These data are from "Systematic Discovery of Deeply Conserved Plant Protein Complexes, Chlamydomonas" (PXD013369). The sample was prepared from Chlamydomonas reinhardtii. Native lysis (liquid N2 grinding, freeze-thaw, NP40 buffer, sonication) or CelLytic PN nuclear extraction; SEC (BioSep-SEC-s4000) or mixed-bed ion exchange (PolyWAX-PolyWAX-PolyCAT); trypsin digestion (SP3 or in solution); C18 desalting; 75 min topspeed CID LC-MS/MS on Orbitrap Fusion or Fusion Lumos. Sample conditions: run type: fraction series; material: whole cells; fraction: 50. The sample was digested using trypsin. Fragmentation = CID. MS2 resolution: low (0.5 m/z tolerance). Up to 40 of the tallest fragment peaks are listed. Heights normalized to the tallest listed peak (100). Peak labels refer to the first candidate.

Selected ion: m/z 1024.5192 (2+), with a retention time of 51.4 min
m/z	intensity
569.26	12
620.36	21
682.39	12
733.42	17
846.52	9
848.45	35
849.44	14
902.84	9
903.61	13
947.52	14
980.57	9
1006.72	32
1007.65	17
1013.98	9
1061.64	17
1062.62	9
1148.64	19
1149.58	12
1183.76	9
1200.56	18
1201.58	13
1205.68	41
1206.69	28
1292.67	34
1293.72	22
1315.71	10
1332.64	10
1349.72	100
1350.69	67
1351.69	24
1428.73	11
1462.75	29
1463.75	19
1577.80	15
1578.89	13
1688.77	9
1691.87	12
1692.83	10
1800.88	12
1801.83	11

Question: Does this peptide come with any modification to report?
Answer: Yes, modified as follows: carbamidomethylation on C16.

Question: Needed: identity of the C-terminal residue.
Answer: Lysine (K).

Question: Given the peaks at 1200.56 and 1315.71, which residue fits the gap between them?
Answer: gap=115.15; residue=aspartate (D); residue mass=115.03

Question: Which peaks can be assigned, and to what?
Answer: 620.36 y5, 733.42 y6 +L, 848.45 y7 +D, 947.52 y8 +V, 1061.64 y9 +N, 1148.64 y10 +S, 1205.68 y11 +G, 1292.67 y12 +S, 1349.72 y13 +G, 1462.75 y14 +L, 1577.80 y15 +D, 1691.87 y16 +N, 846.52 y16^2, 1200.56 b13, 1315.71 b14 +D, 1428.73 b15 +L, 1800.88 b18 +C(cam)VI, 1332.64 y13-NH3, 569.26 b6-NH3, 682.39 b7-NH3, 849.44 y7+i, 1062.62 y9+i, 1149.58 y10+i, 1201.58 b13+i, 1206.69 y11+i, 1293.72 y12+i, 1350.69 y13+i, 1463.75 y14+i, 1578.89 y15+i, 1692.83 y16+i, 1801.83 b18+i

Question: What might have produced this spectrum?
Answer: SGVLNDLGSGSNVDLC(cam)VITK, very high

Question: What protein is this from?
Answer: Proteasome subunit beta (CHLRE_10g424400v5, A8ICB3), residues 195 to 214.